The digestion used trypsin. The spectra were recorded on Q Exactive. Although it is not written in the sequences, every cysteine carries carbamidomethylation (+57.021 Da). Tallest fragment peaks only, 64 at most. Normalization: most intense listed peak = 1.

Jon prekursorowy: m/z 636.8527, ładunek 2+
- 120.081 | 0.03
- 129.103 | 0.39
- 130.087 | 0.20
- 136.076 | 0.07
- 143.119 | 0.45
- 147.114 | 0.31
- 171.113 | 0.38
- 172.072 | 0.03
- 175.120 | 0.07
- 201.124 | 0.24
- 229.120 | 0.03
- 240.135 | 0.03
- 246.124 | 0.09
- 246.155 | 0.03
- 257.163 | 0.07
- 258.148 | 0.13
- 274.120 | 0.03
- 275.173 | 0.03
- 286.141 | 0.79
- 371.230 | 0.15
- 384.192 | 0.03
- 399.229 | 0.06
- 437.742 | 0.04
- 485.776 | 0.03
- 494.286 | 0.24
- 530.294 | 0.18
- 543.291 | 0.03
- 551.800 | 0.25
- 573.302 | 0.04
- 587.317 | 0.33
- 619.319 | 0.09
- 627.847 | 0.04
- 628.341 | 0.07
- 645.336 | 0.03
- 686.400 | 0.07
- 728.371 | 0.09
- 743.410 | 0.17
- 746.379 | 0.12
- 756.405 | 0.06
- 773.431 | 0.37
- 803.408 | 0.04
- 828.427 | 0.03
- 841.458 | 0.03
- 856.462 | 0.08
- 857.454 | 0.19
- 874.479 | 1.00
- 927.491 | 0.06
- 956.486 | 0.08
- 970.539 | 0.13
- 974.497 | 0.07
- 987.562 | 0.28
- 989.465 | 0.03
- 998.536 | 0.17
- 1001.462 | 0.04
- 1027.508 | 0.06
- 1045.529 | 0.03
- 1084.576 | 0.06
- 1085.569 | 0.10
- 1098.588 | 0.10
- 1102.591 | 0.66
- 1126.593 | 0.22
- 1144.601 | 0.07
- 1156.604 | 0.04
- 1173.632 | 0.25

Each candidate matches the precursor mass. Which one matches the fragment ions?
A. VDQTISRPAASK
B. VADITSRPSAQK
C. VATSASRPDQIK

Answer: B
In terms of matched b and y ions, the counts are 4 for A, 20 for B and 7 for C.

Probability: 0.99
Fragment assignments:
ion	m/z
y_1-H2O	129.10
y_1-NH3	130.09
a_2	143.12
y_1	147.11
b_2	171.11
int(DI-CO)	201.12
int(DI)	229.12
y_2-H2O	257.16
a_3	258.15
y_2	275.17
b_3	286.14
a_4	371.23
int(PSAQ)	384.19
b_4	399.23
y_8++	437.74
y_9-NH3++	485.78
y_9++	494.29
y_5	530.29
y_10-NH3++	543.29
y_10++	551.80
y_11++	587.32
parent-H2O++	627.85
parent-NH3++	628.34
y_6	686.40
b_7	743.41
y_7-NH3	756.41
y_7	773.43
y_8-H2O	856.46
y_8-NH3	857.45
y_8	874.48
b_9	927.49
y_9-NH3	970.54
y_9	987.56
b_10	998.54
y_10-H2O	1084.58
y_10-NH3	1085.57
y_10	1102.59
b_11	1126.59
y_11-NH3	1156.60
y_11	1173.63